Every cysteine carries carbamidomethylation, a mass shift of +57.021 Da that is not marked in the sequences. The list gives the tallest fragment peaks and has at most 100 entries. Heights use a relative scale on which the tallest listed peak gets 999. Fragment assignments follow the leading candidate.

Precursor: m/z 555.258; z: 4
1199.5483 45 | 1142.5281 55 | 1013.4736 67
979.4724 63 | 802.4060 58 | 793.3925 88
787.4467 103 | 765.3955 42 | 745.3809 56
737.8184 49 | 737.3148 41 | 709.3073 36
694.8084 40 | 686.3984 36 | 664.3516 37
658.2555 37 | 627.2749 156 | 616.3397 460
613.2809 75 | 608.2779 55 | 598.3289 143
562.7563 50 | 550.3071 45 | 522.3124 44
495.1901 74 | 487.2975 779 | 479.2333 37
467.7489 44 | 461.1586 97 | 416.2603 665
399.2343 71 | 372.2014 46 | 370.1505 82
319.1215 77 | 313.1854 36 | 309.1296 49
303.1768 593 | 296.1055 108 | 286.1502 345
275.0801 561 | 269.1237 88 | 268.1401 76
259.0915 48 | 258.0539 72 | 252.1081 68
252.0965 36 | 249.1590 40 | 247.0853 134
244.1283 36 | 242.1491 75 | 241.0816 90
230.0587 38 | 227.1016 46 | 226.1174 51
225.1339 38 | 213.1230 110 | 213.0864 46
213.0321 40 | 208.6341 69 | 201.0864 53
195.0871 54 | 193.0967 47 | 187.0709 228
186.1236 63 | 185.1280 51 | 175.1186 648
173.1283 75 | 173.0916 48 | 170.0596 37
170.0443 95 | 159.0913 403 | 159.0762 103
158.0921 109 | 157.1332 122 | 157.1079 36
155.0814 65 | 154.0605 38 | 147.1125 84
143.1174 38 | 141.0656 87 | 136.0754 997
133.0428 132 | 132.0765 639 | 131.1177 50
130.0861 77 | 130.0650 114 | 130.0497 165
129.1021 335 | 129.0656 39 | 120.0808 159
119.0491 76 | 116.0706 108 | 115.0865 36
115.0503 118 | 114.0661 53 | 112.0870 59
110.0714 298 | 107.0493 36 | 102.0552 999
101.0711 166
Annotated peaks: imm(Q) 101.0711, imm(E) 102.0552, imm(H) 110.0714, imm(R-NH3) 112.0870, GG internal 115.0503, imm(C(cam)) 133.0428, imm(Y) 136.0754, y1-H2O 157.1079, AL-CO internal 157.1332, y1-NH3 158.0921, GE-CO internal 159.0762, imm(W) 159.0913, EA-CO internal 173.0916, y1 175.1186, AL internal 185.1280, GK internal 186.1236, GE internal 187.0709, GH internal 195.0871, EA internal 201.0864, y3²⁺ 208.6341, EE-H2O internal 241.0816, LQ internal 242.1491, a2 247.0853, GGH internal 252.1081, b2-NH3 258.0539, EE internal 259.0915, b2 275.0801, y2-NH3 286.1502, y2 303.1768, GGHG internal 309.1296, ALQ internal 313.1854, WGK internal 372.2014, y3-NH3 399.2343, y3 416.2603, b3 461.1586, y4 487.2975, b11²⁺ 562.7563, y5-H2O 598.3289, y5 616.3397, b12²⁺ 627.2749, b14²⁺ 737.3148, b14²⁺ isotope 737.8184, y6 745.3809, y7 802.4060
Matches:
* NCWGKIGGHGGEYGEEALQR | secure
Chemical formula: C94H140N30O31S | Theoretical neutral mass: 2217.0021 Da | Observed mass: 2217.003 Da | Stretches of unproven order: N1-C2, G4-G11

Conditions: The sample originates from Rattus norvegicus. The sample: method: nanoLC-MS/MS, data-dependent acquisition, label-free. Proteins were proteolysed with trypsin.